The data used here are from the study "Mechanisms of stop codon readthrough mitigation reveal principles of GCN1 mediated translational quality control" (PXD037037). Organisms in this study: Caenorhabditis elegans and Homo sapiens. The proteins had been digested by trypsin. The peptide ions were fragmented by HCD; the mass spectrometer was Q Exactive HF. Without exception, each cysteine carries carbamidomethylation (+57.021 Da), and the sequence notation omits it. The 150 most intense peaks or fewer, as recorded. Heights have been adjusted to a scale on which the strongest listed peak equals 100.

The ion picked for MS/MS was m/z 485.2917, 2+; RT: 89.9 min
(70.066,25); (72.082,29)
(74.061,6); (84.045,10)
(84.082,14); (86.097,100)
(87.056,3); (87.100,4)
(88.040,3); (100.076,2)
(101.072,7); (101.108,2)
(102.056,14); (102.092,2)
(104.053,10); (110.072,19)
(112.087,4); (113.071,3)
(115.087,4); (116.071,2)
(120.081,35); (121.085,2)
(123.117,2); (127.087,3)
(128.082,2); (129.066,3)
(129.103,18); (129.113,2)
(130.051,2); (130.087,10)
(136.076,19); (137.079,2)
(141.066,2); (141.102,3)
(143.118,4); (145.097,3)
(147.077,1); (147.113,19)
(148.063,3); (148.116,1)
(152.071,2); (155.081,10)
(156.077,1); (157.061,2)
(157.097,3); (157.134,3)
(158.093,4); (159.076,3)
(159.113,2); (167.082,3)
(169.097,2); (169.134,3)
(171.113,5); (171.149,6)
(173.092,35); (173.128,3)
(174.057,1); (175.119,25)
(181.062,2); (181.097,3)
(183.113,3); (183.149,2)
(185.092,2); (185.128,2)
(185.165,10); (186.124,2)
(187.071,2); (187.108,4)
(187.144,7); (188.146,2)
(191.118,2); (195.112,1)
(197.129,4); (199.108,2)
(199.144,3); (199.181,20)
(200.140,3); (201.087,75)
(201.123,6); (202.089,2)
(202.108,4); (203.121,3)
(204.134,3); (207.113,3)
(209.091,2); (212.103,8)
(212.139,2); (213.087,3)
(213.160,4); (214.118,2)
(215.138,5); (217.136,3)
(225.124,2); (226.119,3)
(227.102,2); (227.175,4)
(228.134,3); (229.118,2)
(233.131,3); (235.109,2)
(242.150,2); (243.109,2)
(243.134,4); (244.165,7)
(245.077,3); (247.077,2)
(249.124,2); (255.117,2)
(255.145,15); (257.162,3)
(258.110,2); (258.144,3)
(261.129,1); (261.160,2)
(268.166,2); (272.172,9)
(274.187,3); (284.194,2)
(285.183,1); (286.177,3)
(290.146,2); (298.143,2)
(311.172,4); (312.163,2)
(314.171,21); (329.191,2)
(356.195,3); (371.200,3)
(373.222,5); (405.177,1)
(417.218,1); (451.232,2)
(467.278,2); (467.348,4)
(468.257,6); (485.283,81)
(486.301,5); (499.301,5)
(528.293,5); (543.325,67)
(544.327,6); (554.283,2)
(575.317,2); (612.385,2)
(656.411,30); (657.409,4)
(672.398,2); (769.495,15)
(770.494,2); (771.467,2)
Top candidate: AELIGLTPR
Assignment confidence: 99%
Competing matches: nothing close
Modified residues: none
Calculated monoisotopic mass: 968.5655 Da
Intensity explained: 50%
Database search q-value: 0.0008
Protein match: Methionine synthase reductase (mtrr-1, Q17574)
Taxon: Caenorhabditis elegans
Measured neutral mass: 968.569 Da
Residues the ladder does not order: A1-E2, G5-L6
Labelled peaks:
ion	m/z
y1	175.12
y2	272.17
y3	373.22
y5	543.33
y6	656.41
y7	769.50
b2	201.09
b3	314.17
y1-NH3	158.09
y2-NH3	255.15
y3-NH3	356.20
a2	173.09
a3	286.18
int IG-CO	143.12
int IG	171.11
int TP-H2O	181.10
int LT-CO	187.14
int LT-H2O	197.13
int TP	199.11
int LI-CO	199.18
int LT	215.14
int EL-H2O	225.12
int LI	227.18
int EL	243.13
immonium P	70.07
immonium T	74.06
immonium E-H2O	84.05
immonium L/I	86.10
immonium E	102.06
immonium R-NH3	112.09
immonium R	129.11
immonium L/I 13C	87.10
int LT-CO 13C	188.15
b2 13C	202.09
y5 13C	544.33
y6 13C	657.41
y7 13C	770.49